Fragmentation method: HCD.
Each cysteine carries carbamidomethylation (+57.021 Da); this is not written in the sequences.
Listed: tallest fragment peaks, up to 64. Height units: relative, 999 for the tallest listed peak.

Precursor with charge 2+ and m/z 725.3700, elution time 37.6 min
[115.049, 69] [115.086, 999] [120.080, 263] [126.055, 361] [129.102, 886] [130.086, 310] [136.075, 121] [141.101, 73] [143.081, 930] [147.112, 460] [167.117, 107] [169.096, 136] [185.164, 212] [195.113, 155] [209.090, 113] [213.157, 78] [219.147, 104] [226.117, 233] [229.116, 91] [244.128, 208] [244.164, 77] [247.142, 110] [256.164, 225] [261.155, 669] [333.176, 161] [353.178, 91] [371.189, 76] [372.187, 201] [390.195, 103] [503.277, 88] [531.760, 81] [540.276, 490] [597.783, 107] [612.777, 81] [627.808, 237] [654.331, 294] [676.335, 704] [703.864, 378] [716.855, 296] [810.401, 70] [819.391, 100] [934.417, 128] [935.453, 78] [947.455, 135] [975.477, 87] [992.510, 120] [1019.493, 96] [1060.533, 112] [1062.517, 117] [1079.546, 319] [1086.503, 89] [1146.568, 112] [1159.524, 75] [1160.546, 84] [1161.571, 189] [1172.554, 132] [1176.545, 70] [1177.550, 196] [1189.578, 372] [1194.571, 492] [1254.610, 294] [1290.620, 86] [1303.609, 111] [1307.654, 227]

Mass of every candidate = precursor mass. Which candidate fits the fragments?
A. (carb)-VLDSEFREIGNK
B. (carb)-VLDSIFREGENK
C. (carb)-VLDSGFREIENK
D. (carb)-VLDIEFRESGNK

Answer: C
Tally of matched b and y ions: 15 for A, 16 for B, 18 for C and 13 for D.

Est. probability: 99%
Peak labels:
  115.086 a1
  143.081 b1
  129.102 y1-H2O
  261.155 y2
  1194.571 y10
  540.276 y9^2+
  147.112 y1
  1189.578 b10
  1079.546 y9
  130.086 y1-NH3
  716.855 precursor-NH3^2+
  654.331 y11^2+
  120.080 imm(F)
  1307.654 y11
  256.164 b2
  244.128 y2-NH3
  372.187 y3-H2O
  1177.550 y10-NH3
  947.455 b8
  1172.554 b10-NH3
  992.510 y8
  1062.517 y9-NH3
  1060.533 b9
  1303.609 b11
  597.783 y10^2+
  390.195 y3
  353.178 b3-H2O
  229.116 int(LD)
  503.277 y4
  975.477 y8-NH3
  1290.620 y11-NH3
  531.760 y9-NH3^2+
  371.189 b3